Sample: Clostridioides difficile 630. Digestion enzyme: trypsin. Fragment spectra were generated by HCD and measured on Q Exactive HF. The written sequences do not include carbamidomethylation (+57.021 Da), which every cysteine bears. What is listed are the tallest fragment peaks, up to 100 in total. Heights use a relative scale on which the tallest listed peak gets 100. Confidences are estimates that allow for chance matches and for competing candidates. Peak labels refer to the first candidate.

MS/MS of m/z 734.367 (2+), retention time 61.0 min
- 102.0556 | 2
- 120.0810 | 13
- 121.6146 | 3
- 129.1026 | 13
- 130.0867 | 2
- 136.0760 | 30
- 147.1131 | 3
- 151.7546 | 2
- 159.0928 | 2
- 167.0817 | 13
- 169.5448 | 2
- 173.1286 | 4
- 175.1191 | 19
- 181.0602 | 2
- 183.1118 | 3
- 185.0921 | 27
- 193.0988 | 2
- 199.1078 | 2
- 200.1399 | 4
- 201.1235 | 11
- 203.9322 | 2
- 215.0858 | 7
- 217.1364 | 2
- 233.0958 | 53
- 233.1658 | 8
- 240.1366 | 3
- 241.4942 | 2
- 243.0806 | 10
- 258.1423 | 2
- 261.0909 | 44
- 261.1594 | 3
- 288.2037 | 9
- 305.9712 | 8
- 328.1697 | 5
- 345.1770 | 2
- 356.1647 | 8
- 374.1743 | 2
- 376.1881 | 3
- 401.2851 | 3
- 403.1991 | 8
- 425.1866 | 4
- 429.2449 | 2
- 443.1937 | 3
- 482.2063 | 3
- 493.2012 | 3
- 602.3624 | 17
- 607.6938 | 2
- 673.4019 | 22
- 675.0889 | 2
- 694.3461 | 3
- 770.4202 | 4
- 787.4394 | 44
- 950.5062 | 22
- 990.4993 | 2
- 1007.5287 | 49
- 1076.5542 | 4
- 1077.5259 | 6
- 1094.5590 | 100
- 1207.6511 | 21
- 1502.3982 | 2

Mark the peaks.
175.1191	y1
288.2037	y2
401.2851	y3
602.3624	y5
673.4019	y6
787.4394	y7
950.5062	y8
1007.5287	y9
1094.5590	y10
1207.6511	y11
261.0909	b2
374.1743	b3
770.4202	y7-NH3
990.4993	y9-NH3
1076.5542	y10-H2O
1077.5259	y10-NH3
243.0806	b2-H2O
356.1647	b3-H2O
443.1937	b4-H2O
102.0556	a1
233.0958	a2
173.1286	int(IS-CO)
183.1118	int(IS-H2O)
201.1235	int(IS)
136.0760	imm Y

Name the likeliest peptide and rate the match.
EMISGYNASNIIR
Assignment confidence: 99%
Other candidates: none

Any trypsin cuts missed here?
Zero missed sites.